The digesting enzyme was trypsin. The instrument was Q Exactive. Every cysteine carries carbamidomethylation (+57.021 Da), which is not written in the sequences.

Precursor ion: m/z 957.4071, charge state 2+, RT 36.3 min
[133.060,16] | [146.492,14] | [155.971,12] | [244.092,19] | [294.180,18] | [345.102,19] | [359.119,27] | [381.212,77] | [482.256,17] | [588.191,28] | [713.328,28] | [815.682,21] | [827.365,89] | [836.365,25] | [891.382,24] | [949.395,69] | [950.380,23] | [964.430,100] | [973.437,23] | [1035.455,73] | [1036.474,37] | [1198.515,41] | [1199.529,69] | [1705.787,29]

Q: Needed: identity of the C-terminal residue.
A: That is lysine (K).

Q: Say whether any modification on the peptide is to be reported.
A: No, none to report.

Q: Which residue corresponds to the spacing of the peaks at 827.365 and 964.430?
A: The gap is 137.065, which matches histidine (H), residue mass 137.059.

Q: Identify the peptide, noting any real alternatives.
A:
1. DQDNDKYAHNCATSFK | very strong

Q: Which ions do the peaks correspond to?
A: 244.092 = b2, 294.180 = y2, 345.102 = int(DND), 359.119 = b3, 381.212 = y3, 482.256 = y4, 588.191 = b5, 713.328 = y6, 827.365 = y7, 891.382 = y15-NH3^2, 950.380 = b8, 964.430 = y8, 1035.455 = y9, 1198.515 = y10

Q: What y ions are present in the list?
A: y2, y3, y4, y6, y7, y8, y9 and y10.

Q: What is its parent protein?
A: Fibrinogen C-terminal domain-containing protein (MEDL_52895, A0A8S3UEG2), residues 180 to 195.

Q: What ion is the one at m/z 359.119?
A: m/z 359.119 is due to b3, that is, the first 3 residues (DQD), charge 1+.

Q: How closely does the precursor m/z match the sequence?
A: Expected m/z 957.4078; deviation -0.7 ppm.